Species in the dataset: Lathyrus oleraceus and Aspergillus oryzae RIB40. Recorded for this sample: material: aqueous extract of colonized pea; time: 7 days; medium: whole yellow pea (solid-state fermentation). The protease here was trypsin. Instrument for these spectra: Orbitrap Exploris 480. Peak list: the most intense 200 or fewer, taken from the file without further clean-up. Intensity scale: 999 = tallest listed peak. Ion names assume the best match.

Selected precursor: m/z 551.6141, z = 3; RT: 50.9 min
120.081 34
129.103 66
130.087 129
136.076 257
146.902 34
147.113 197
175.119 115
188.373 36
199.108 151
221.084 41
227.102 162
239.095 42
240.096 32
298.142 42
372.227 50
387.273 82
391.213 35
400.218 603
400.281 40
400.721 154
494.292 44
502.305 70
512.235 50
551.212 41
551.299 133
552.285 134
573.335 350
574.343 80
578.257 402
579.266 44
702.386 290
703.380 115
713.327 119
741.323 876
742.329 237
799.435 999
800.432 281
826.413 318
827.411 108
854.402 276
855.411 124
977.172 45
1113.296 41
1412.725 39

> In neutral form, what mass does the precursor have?
The calculation (m/z − 1.00728) × 3 returns 1651.820 Da.

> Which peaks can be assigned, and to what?
y(7) = 799.435 | b(5) = 741.323 | y(7)²⁺ = 400.218 | b(4) = 578.257 | y(5) = 573.335 | a(6) = 826.413 | y(6) = 702.386 | y(7) iso1 = 800.432 | b(6) = 854.402 | imm. Y = 136.076 | b(5) iso1 = 742.329 | internal PE = 227.102 | y(7)²⁺ iso1 = 400.721 | internal PE-CO = 199.108 | b(6) iso1 = 855.411 | a(5) = 713.327 | y(1) = 175.119 | a(6) iso1 = 827.411 | y(3) = 387.273 | y(5) iso1 = 574.343 | y(4) = 502.305 | internal PEADV = 512.235 | internal PEA = 298.142 | y(7)-H2O²⁺ = 391.213

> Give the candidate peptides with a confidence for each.
ERYEYIPEADVIR - 0.99

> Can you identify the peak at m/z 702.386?
The ion y(6) gives the peak at m/z 702.386; it corresponds to the last 6 residues (EADVIR), charge 1+.

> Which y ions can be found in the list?
y1, y3, y4, y5, y6 and y7.

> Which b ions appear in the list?
b4, b5 and b6.